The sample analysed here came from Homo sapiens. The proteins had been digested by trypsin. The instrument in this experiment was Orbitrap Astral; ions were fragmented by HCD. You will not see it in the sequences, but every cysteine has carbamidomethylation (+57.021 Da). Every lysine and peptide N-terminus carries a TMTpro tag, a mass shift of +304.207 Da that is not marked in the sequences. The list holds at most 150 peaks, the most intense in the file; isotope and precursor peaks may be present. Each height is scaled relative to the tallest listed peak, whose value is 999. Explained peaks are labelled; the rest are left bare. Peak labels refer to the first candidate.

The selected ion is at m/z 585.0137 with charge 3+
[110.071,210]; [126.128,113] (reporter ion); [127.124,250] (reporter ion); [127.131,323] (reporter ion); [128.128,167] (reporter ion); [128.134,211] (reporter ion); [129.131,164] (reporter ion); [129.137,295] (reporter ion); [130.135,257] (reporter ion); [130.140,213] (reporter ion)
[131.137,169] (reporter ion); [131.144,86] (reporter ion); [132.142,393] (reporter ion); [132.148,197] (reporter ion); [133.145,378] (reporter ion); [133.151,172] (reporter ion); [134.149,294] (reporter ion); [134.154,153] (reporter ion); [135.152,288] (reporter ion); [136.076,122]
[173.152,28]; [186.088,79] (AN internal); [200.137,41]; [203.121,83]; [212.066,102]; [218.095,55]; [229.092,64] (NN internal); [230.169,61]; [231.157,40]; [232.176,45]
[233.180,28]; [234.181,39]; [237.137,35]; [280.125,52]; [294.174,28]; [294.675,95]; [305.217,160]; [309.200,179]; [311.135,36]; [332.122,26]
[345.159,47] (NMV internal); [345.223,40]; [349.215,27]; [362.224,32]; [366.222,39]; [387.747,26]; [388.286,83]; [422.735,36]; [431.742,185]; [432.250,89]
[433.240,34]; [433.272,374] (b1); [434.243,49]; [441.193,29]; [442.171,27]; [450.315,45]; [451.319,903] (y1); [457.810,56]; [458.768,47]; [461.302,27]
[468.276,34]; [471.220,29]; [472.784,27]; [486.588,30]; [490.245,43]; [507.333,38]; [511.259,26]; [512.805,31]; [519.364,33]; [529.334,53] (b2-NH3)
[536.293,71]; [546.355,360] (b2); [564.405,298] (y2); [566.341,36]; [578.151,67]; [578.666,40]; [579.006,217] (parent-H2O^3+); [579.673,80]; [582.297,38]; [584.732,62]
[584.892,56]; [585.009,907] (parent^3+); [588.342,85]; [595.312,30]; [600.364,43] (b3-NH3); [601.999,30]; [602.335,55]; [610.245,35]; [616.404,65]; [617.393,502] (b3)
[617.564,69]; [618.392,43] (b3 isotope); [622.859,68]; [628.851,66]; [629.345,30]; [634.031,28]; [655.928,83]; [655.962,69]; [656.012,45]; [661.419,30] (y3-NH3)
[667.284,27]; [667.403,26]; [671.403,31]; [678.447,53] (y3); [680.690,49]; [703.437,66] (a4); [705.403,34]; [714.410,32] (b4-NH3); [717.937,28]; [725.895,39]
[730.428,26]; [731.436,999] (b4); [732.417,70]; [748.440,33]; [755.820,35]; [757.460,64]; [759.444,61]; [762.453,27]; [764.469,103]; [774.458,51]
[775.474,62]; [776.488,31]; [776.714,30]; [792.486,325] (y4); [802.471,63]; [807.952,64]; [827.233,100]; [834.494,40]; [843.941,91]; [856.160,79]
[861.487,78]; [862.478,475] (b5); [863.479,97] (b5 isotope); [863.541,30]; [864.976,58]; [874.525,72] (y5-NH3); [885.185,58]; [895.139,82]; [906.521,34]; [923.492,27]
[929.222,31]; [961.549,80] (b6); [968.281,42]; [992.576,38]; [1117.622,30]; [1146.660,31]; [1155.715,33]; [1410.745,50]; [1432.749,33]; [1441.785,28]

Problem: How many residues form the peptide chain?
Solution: Length: 10 residues.

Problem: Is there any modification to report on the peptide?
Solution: No, nothing to report.

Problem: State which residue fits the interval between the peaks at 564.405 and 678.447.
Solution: It works out to 114.042, which fits asparagine (N) (residue mass 114.043).

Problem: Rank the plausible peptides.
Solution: QLANMVNNLK (prob. 0.99)